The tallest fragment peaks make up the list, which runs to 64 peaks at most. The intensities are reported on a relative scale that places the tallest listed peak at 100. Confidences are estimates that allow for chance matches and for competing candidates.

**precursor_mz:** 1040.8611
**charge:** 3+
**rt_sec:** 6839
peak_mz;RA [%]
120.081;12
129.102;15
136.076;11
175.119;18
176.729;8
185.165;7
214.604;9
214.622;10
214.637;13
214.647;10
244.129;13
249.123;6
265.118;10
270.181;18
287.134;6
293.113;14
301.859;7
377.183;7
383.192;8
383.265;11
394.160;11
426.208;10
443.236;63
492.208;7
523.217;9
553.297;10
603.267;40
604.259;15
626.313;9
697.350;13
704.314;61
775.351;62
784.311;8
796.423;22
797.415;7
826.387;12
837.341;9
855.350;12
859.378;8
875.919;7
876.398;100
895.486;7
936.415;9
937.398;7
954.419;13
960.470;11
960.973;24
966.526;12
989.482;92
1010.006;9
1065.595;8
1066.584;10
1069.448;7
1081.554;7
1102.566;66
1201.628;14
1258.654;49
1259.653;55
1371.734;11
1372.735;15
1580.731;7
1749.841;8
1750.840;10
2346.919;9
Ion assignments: y(1) +R = 175.119 | y(4) +PGN = 443.236 | y(5) +C[Carbamidomethyl] = 603.267 | y(6) +T = 704.314 | y(7) +A = 775.351 | y(8) +T = 876.398 | y(9) +I = 989.482 | y(10) +L = 1102.566 | y(11) +V = 1201.628 | y(12) +G = 1258.654 | y(13) +L = 1371.734 | b(2) +YE = 293.113 | b(3) +T = 394.160 | b(6) +FQN[Deamidated] = 784.311 | b(7) +A = 855.350 | b(8) +V = 954.419 | b(9) +D = 1069.448 | b(16) = 1749.841 | b(18)++ +LG = 960.470 | b(19)++ +V = 1010.006 | b(24)++ = 1259.653 | y(4)-NH3 = 426.208 | y(8)-NH3 = 859.378 | b(4)-H2O = 523.217 | b(7)-H2O = 837.341 | b(8)-H2O = 936.415 | b(8)-NH3 = 937.398 | a(2) = 265.118 | int(DK) = 244.129 | int(TF) = 249.123 | int(VLG) = 270.181 | int(TFQ) = 377.183 | int(PDGL) = 383.192 | int(LGVL) = 383.265 | int(TFQN[Deamidated]) = 492.208 | int(PDGLAV) = 553.297 | F immonium = 120.081 | Y immonium = 136.076 | b(18)++ iso1 = 960.973 | y(13) iso1 = 1372.735 | b(16) iso1 = 1750.840
Sequence: YETFQN[Deamidated]AVDKPDGLAVLGVLITATC[Carbamidomethyl]PGNR (medium, 80%) or YETFQ[Deamidated]NAVDKPDGLAVLGVLITATC[Carbamidomethyl]PGNR (very low, 15%)
The peaks do not settle the modification site.
Protein's organism: Stylophora pistillata
Measured neutral mass: 3119.561 Da

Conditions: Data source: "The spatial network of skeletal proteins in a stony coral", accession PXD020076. Sample origin: Stylophora pistillata. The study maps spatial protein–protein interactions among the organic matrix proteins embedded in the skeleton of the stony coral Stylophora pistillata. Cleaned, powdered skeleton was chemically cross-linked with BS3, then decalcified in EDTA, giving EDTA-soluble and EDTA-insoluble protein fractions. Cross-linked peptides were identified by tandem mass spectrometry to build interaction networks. Conditions of this sample: material: skeleton (cleaned skeletal powder); treatment: BS3 cross-linking; extract: EDTA-soluble skeletal organic matrix. The proteins underwent trypsin digestion. Spectra from Q Exactive HF.